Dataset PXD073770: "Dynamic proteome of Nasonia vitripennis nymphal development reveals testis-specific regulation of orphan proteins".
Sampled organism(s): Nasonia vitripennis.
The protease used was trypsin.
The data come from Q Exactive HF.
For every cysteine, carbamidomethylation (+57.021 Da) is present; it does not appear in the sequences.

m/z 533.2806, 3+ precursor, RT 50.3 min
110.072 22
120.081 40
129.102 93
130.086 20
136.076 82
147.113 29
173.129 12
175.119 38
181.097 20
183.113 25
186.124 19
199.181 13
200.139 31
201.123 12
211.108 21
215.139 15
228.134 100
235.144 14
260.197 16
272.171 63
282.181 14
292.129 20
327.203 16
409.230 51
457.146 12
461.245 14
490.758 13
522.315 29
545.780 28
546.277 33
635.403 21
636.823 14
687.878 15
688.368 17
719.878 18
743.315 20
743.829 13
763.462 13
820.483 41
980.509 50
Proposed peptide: LNVYQCGGALIHPR
Assignment confidence: almost certain, 99%
Modifications: only the fixed ones | Elemental formula: C70H112N22O19S | Calculated monoisotopic mass: 1596.8195 Da | Share of listed intensity explained: 57% | Bonds covered: 10 of 13 | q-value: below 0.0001 | Residues the ladder does not order: L1-N2, Y4-Q5, G8-A9
Marked peaks:
175.119 y1
272.171 y2
409.230 y3
522.315 y4
635.403 y5
763.462 y7
820.483 y8
980.509 y9
490.758 y9^2
228.134 b2
327.203 b3
546.277 y10-NH3^2
211.108 b2-NH3
200.139 a2
292.129 internal-YQ
110.072 H immonium
136.076 Y immonium